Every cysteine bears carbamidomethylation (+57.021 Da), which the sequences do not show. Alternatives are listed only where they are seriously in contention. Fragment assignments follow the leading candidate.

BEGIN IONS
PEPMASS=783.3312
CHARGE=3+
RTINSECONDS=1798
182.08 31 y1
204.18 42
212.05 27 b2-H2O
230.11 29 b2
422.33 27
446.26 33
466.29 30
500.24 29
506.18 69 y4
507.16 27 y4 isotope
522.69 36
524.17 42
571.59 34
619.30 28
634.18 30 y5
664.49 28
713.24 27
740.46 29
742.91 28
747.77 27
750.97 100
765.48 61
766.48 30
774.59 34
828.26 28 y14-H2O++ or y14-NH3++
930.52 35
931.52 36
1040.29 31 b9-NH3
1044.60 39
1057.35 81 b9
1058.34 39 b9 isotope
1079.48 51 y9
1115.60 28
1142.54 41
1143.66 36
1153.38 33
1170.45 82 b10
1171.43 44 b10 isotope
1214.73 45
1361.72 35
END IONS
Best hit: NDDDTDHEDLVSNDEKPNLY - fairly confident
Modifications: none | Bonds covered: 7 of 19 | Measured neutral mass: 2346.972 Da | Termini: one end was not made by the enzyme

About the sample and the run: Enzyme used for proteolysis: trypsin. Tandem mass spectra were obtained on Orbitrap Fusion Lumos by means of HCD fragmentation. Expect fragment mass errors of up to 0.5 m/z.